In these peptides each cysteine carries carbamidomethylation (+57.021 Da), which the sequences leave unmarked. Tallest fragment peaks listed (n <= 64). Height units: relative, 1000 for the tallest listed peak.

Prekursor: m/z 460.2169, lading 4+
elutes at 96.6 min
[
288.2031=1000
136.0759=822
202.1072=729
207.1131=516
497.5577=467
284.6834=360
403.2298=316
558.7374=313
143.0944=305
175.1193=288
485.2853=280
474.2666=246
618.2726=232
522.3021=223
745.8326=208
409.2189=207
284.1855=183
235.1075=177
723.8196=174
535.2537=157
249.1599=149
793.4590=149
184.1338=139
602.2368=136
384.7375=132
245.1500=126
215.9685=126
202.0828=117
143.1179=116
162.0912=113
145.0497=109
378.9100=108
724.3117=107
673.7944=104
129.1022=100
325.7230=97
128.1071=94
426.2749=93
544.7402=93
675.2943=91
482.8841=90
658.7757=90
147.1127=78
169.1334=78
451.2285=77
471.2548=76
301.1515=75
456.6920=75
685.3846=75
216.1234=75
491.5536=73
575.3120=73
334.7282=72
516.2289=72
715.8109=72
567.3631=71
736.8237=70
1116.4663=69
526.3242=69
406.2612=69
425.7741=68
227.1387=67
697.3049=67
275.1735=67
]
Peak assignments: y_1 +R 175.1193, y_2 +L 288.2031, y_3 +D 403.2298, y_4 +A 474.2666, y_5 +T 575.3120, y_12++ 697.3049, y_13++ +P 745.8326, b_2 +AY 235.1075, b_10 1116.4663, y_13-H2O++ 736.8237, a_2 207.1131, immonium Y 136.0759
Matches:
* AYLPVNESFGFTADLR with a calcium ion in place of two protons (+37.947 Da) (unlocalised), high, 90%
Protein: Elongation factor 2 (Eef2, P58252)
Measured neutral mass: 1836.838 Da

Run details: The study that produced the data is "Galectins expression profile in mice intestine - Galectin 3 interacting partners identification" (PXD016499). Taxonomy: Mus musculus. Experimental condition: strain: C57BL/6; material: jejunum enterocytes. Enzyme: trypsin. Fragment ions were generated by HCD.